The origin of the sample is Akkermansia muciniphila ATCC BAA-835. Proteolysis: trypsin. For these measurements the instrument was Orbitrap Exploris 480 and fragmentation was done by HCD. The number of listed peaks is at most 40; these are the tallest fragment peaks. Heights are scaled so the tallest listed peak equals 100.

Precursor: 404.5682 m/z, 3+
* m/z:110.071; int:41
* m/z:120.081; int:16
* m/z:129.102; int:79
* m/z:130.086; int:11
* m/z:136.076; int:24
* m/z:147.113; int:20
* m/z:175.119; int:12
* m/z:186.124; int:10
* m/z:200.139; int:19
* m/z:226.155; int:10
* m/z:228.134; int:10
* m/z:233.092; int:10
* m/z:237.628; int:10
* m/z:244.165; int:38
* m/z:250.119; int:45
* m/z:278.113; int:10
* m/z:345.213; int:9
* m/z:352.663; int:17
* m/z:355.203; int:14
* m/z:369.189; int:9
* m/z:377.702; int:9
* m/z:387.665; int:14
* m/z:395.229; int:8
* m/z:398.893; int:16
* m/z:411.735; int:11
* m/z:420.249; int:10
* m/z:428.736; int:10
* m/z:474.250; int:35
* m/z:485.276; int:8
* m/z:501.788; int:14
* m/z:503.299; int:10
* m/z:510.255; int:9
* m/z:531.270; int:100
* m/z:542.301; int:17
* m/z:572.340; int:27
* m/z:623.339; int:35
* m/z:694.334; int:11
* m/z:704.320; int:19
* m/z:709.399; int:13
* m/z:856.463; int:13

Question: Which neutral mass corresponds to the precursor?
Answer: 1210.683 Da, which is the difference m/z − 1.00728 multiplied by 3.

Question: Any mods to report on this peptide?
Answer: No modifications to list.

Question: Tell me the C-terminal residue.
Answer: Residue: lysine (K).

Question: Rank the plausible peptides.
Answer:
#1 KNIFHGGITPK 99%

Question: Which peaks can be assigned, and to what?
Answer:
  110.071 imm. H
  120.081 imm. F
  129.102 y1-H2O
  130.086 y1-NH3
  147.113 y1
  226.155 y2-H2O
  228.134 internal-GGI
  244.165 y2
  345.213 y3
  355.203 y7^2
  369.189 b7-NH3^2
  377.702 b7^2
  398.893 parent-NH3^3
  428.736 y8^2
  485.276 y9^2
  503.299 b4
  542.301 y10^2
  572.340 y6
  709.399 y7
  856.463 y8

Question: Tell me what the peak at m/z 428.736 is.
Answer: The signal at m/z 428.736 is annotated y8^2: the last 8 residues (FHGGITPK), charge 2+.